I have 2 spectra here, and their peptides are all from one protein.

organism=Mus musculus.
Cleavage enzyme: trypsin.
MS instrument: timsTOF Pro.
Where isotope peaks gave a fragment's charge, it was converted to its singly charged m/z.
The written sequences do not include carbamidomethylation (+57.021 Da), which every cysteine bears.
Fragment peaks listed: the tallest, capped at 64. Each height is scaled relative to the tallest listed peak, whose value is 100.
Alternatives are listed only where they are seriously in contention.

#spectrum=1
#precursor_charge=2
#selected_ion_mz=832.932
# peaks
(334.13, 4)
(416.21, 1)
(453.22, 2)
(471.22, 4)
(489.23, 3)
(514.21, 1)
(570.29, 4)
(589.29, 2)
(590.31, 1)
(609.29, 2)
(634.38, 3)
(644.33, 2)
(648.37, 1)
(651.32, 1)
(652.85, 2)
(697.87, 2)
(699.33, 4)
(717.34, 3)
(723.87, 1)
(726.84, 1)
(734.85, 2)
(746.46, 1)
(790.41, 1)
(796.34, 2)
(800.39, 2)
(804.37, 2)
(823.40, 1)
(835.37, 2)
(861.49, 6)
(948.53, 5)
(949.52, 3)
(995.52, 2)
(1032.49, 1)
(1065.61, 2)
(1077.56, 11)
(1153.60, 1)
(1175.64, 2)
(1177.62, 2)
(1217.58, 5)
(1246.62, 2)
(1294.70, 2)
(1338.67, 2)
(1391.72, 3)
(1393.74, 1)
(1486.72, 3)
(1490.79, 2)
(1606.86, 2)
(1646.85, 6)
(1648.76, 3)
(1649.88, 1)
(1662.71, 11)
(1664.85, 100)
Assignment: SSVSQVESDLK[+86.0368]MLR
Certainty: 0.90
Annotated peaks: 471.22 -> b5-H2O, 489.23 -> b5, 570.29 -> b6-H2O, 644.33 -> y10-NH3++, 652.85 -> y10++, 699.33 -> b7-H2O, 717.34 -> b7, 746.46 -> y5, 804.37 -> b8, 861.49 -> y6, 948.53 -> y7, 1032.49 -> b10, 1077.56 -> y8, 1246.62 -> b11, 1391.72 -> y11, 1490.79 -> y12, 1664.85 -> p

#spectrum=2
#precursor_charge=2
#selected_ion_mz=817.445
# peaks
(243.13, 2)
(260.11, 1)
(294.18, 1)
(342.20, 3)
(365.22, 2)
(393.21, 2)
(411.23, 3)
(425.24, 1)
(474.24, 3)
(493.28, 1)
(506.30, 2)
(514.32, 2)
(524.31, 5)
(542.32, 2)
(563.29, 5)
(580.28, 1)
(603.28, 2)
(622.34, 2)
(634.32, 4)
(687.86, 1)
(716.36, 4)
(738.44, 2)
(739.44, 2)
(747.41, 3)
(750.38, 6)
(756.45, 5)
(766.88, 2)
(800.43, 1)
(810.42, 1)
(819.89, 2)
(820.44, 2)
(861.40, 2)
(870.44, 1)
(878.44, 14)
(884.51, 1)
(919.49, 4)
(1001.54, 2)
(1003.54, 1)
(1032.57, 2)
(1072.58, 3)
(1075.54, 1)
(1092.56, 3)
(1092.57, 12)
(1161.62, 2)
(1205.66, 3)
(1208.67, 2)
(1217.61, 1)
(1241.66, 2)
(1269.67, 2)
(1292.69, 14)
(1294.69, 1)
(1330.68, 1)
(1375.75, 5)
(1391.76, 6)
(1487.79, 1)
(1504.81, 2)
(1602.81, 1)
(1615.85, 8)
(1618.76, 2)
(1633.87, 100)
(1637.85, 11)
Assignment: ELVSLK[+86.0368]QEQQAFK
Certainty: 0.90
Annotated peaks: 243.13 -> b2, 294.18 -> y2, 342.20 -> b3, 365.22 -> y3, 411.23 -> b4-H2O, 493.28 -> y4, 524.31 -> b5-H2O, 542.32 -> b5, 687.86 -> y11-NH3++, 738.44 -> b6-H2O, 750.38 -> y6, 756.45 -> b6, 861.40 -> y7-NH3, 878.44 -> y7, 884.51 -> b7, 1075.54 -> y8-NH3, 1092.57 -> y8, 1205.66 -> y9, 1269.67 -> b10, 1292.69 -> y10, 1391.76 -> y11, 1487.79 -> b12

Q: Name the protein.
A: Cytoskeleton-associated protein 4 (Ckap4, Q8BMK4).

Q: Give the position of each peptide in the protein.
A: ELVSLKQEQQAFK (307-319), SSVSQVESDLKMLR (514-527).

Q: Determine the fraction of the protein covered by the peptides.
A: 5% coverage, from 27 of 575 residues.